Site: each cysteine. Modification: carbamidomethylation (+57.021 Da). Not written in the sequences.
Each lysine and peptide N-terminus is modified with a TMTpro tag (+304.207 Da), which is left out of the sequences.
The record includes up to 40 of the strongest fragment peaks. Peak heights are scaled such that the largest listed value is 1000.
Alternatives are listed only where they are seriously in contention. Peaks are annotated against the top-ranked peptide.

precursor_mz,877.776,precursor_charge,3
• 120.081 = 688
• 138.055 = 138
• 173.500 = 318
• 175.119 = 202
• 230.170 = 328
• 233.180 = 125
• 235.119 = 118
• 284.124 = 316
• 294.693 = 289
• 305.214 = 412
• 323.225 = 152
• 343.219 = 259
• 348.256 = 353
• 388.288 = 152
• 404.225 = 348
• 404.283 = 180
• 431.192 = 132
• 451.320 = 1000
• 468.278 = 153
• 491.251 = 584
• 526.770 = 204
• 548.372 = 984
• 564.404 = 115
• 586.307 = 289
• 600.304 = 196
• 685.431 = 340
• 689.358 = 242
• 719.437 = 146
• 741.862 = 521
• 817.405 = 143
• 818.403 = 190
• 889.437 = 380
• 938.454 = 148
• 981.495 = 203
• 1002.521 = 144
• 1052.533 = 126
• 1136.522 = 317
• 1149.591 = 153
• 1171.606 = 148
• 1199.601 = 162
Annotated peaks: [(175.12, "y1"), (404.23, "y3"), (689.36, "y6"), (818.40, "y7"), (889.44, "y8"), (1002.52, "y9"), (1149.59, "y10"), (981.50, "b5"), (491.25, "b5^2+"), (1052.53, "b6"), (526.77, "b6^2+"), (1199.60, "b7"), (600.30, "b7^2+"), (741.86, "b10^2+"), (1171.61, "a7"), (284.12, "int. PAD"), (431.19, "int. DAFP"), (120.08, "imm(F)"), (305.21, "tag ion")]
Putative peptide: REFEDAFPADFIAEGIDQTR (0.90)
Calculated monoisotopic mass: 2630.2937 Da | Intensity explained: 47% | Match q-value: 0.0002 | Precursor neutral mass: 2630.306 Da | Stretches of unproven order: R1-D5, P8-D10, G15-D17, Q18-T19

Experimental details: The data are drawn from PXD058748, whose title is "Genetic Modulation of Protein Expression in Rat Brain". Sample source (organism): Rattus norvegicus. The sample: material: whole brain. Digestion protease: trypsin. Data were collected with HCD fragmentation on Orbitrap Fusion.